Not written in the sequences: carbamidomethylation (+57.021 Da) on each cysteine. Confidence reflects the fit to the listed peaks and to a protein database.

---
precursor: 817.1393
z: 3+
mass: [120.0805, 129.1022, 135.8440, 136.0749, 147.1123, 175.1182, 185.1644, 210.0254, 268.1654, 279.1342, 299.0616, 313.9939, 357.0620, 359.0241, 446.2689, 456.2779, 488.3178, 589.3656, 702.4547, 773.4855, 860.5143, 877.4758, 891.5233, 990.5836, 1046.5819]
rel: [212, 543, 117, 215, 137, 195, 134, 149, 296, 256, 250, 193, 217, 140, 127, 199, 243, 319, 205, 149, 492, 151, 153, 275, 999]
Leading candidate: VLKDPAPVAVVSNLGESAITLSLR (90%)
Formula: C109H189N29O34
Backbone bonds with an ion: 10 of 23
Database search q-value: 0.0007
Precursor neutral mass: 2448.396 Da
Order not shown by the fragments: V1-D4, P5-A9, V11-L14, G15-E16, L21-L23
Assigned peaks:
- 175.1182: y1
- 185.1644: a2
- 268.1654: b5-H2O^2+
- 446.2689: b9^2+
- 456.2779: b4
- 488.3178: y4
- 589.3656: y5
- 702.4547: y6
- 773.4855: y7
- 860.5143: y8
- 891.5233: b9
- 990.5836: b10
- 1046.5819: y10

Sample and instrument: Proteins were digested with trypsin. Mass spectrometer used: Orbitrap Fusion. Processing: isotope clusters collapsed and converted to charge 1; other peaks left as measured.